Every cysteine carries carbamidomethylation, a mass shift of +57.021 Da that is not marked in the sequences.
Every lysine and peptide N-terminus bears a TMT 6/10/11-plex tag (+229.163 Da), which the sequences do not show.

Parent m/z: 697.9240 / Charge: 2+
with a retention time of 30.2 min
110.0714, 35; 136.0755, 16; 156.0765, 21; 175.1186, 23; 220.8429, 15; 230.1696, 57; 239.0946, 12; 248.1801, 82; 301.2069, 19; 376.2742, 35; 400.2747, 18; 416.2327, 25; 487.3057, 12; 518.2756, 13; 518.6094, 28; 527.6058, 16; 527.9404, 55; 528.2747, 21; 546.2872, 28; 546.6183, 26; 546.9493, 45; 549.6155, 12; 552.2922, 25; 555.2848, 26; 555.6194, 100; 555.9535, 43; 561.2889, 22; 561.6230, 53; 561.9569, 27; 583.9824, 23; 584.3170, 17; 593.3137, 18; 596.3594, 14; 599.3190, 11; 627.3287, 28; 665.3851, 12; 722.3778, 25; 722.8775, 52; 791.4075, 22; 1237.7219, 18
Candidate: AVSLAQGYK
Conf.: 0.55
Next best: none of these (confidence 0.45)
Precursor neutral mass: 1393.833 Da
Marked peaks:
- 230.1696: intact tag
- 376.2742: y1
- 301.2069: b1
- 400.2747: b2
- 136.0755: immonium Y
- 596.3594: y3
- 487.3057: b3

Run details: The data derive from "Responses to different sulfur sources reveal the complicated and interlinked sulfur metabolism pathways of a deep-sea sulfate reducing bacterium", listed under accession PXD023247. The sample was sourced from Oceanidesulfovibrio marinus. Cells lysed by sonication in 8 M urea; reduced, alkylated, trypsin digested; TMT labelled, pooled; high-pH reverse-phase fractionation; nanoLC-MS/MS on Q Exactive Plus, NSI positive mode, data-dependent acquisition. Experimental condition: run type: fraction series; strain: CS1; material: cells. Digested with trypsin. Instrument: Q Exactive Plus, HCD.